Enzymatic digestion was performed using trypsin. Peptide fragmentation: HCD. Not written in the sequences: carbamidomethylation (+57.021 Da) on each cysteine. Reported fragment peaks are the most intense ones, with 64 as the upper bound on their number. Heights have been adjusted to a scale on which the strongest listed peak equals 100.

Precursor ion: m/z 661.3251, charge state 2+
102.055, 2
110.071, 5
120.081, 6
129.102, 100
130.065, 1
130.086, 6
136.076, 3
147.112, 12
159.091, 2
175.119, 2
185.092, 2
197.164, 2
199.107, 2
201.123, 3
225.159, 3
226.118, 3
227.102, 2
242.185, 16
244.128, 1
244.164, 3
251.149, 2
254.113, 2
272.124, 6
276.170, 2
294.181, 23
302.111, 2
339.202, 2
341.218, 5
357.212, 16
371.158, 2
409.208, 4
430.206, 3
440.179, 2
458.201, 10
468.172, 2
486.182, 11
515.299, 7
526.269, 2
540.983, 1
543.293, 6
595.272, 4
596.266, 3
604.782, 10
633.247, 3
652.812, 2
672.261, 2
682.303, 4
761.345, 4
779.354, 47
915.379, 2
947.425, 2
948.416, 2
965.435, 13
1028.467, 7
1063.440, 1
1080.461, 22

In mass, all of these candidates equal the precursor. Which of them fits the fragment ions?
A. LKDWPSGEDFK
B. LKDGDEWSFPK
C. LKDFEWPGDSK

Choice A (LKDWPSGEDFK). Series b and y, matched ions: 13 for A, 7 for B and 6 for C.

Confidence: 99%
Assignments:
y1	147.112
y2	294.181
y3	409.208
y5	595.272
y6	682.303
y7	779.354
y8	965.435
y9	1080.461
y10++	604.782
b2	242.185
b3	357.212
b4	543.293
b9	1028.467
y1-H2O	129.102
y1-NH3	130.086
y2-H2O	276.170
y7-H2O	761.345
y8-H2O	947.425
y8-NH3	948.416
y9-NH3	1063.440
y10-NH3++	596.266
b2-NH3	225.159
b3-H2O	339.202
b4-NH3	526.269
a4	515.299
prec-NH3++	652.812
internal-PS	185.092
internal-KD	244.128
internal-DW	302.111
internal-PSGE	371.158
internal-KDW	430.206
internal-PSGED	486.182
internal-PSGEDF	633.247
E immonium	102.055
F immonium	120.081
W immonium	159.091